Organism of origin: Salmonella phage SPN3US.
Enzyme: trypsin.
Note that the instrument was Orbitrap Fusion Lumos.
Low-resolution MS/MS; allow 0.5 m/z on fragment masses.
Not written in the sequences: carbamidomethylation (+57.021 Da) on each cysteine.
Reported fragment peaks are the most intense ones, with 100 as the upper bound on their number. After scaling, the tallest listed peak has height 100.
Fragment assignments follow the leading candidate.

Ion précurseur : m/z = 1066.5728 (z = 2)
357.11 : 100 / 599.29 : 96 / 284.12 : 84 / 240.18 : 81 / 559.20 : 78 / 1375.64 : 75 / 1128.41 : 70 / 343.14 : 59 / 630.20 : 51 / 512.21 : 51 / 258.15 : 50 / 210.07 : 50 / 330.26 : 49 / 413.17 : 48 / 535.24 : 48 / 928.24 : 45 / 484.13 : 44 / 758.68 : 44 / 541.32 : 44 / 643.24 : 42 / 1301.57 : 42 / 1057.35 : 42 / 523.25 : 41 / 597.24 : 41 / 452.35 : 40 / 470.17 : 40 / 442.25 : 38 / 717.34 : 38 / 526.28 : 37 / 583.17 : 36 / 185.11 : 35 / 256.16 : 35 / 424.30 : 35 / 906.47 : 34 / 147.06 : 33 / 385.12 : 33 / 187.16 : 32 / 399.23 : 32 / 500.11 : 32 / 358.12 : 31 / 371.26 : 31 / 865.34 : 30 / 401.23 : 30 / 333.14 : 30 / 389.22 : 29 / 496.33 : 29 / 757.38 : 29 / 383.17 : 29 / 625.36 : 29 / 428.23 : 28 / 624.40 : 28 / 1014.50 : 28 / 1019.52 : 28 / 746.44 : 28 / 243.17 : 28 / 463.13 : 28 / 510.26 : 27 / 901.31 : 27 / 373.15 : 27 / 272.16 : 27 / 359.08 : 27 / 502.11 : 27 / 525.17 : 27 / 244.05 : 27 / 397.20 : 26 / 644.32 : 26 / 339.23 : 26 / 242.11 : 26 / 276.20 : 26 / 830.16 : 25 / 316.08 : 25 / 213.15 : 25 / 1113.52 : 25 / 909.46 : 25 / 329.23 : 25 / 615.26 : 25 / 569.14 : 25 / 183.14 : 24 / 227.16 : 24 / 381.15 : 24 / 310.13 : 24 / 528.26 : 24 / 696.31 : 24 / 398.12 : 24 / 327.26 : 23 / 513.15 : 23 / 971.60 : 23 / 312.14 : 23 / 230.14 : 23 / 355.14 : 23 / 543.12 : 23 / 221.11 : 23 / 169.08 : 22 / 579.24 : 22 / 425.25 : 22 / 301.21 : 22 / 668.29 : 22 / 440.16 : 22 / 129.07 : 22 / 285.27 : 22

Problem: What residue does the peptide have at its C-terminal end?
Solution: Lysine [K].

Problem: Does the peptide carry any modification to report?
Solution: None.

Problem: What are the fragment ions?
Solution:
y1-H2O	129.07
y1	147.06
a3	230.14
b3	258.15
y2	276.20
a4	329.23
b4-H2O	339.23
b4	357.11
b4+i	358.12
y3	389.22
a5	442.25
b5	470.17
y4	502.11
b6-H2O	523.25
b6	541.32
y5	599.29
y6	746.44
b8	757.38
y7	906.47
y8	1019.52
precursor-H2O(2+)	1057.35
b12	1113.52
y12	1375.64

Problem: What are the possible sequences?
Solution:
* GTVVLATDPSATLCFPLIEK (firm, 99%)

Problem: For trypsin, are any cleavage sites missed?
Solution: None.

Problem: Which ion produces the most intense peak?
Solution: m/z 357.11 is identified as b4, representing the first 4 residues (GTVV), charge 1+.

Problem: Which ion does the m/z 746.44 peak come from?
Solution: It is y6 at m/z 746.44: the last 6 residues (FPLIEK), charge 1+.

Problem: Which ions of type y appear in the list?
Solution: y1, y2, y3, y4, y5, y6, y7, y8 and y12.